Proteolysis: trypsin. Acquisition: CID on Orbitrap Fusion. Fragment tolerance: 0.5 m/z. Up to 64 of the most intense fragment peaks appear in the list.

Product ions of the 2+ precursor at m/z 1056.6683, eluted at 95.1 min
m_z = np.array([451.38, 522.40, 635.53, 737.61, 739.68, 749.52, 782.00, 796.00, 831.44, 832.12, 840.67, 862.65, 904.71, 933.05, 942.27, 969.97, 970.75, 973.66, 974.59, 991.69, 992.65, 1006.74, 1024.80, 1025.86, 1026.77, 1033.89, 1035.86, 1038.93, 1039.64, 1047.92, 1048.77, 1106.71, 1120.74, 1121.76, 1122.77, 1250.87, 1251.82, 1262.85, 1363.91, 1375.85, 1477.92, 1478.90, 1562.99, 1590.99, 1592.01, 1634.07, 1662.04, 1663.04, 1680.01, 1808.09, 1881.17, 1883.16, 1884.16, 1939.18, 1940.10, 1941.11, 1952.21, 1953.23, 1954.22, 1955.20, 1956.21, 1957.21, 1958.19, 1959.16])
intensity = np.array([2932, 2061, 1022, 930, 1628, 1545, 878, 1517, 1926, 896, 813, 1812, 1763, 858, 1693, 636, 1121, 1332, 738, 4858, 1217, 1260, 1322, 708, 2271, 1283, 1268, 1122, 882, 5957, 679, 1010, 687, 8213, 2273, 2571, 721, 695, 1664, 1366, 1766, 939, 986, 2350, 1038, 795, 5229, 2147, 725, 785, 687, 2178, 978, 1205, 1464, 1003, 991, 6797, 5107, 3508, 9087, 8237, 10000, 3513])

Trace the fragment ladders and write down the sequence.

In neutral form, the 2+ precursor at m/z 1056.6683 has a mass of 2111.322 Da.

Series: y; read from: C-terminus; start: water plus a proton (19.018):
y1 451.38: +432.36 = K(+304.21)
y2 522.40: +71.02 = A
y3 635.53: +113.13 = L/I
y4 749.52: +113.99 = N
y5 862.65: +113.13 = L/I
y6 991.69: +129.04 = E
y7 1106.71: +115.02 = D
y8 1262.85: +156.14 = R
y9 1375.85: +113.00 = L/I
Going from the last y ion to the whole peptide (MH+): 736.48 = K(+304.21) with the terminal +304.21

Series: b; read from: N-terminus; start: a proton (1.007):
b1 737.61: +736.60 = K(+304.21) with the terminal +304.21
b3 1006.74: +269.13 = perhaps L/I + R (order unknown)
b4 1121.76: +115.02 = D
b5 1250.87: +129.11 = E
b6 1363.91: +113.04 = L/I
b7 1477.92: +114.01 = N
b8 1590.99: +113.07 = L/I
b9 1662.04: +71.05 = A
The gap from the last b ion to the whole peptide (MH+, less water) is 432.28, which corresponds to K(+304.21)

The peptide (tmtpro)-K(tmtpro)LRDEINLAK(tmtpro) is the match, with a theoretical mass of 2111.325 Da. The steps do not tell L from I, so the letters chosen there are not shown by the ladders.

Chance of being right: 0.99
Assignments:
451.38,y1
522.40,y2
635.53,y3
737.61,b1
739.68,b7(2+)
749.52,y4
796.00,b8(2+)
862.65,y5
973.66,y6-H2O
991.69,y6
992.65,y6 M+1
1006.74,b3
1047.92,parent-H2O(2+)
1106.71,y7
1121.76,b4
1122.77,b4 M+1
1250.87,b5
1251.82,b5 M+1
1262.85,y8
1363.91,b6
1375.85,y9
1477.92,b7
1478.90,b7 M+1
1562.99,a8
1590.99,b8
1592.01,b8 M+1
1634.07,a9
1662.04,b9
1663.04,b9 M+1